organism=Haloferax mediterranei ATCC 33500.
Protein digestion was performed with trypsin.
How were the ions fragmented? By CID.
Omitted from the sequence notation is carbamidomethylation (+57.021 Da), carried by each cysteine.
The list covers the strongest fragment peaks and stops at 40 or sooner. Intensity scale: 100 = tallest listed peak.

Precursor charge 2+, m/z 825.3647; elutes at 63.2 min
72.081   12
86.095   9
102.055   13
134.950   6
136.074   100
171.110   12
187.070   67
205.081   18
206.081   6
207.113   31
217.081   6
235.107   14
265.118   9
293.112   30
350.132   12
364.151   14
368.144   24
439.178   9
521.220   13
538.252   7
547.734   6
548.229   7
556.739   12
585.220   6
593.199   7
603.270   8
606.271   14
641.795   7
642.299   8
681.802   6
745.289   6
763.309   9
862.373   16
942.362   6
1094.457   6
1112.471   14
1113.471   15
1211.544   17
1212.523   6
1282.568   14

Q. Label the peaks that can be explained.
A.
y2+ 205.081
y3+ 368.144
y4+ 439.178
y5+ 538.252
b2+ 171.110
b6+ 603.270
b7+ 763.309
b8+ 862.373
b10+ 1112.471
b11+ 1211.544
b12+ 1282.568
y2-H2O+ 187.070
y3-H2O+ 350.132
b7-H2O+ 745.289
b10-H2O+ 1094.457
internal AY-CO 207.113
internal AY 235.107
internal YE-CO 265.118
internal YE 293.112
internal AYE 364.151
internal PDGYC 593.199
Imm-V 72.081
Imm-E 102.055
Imm-Y 136.074
b10+ 13C 1113.471

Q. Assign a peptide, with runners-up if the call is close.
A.
1) VAPDGYCVSYVAYEG	0.99

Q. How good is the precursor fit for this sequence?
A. Error +4.2 ppm vs. calculated m/z 825.3612.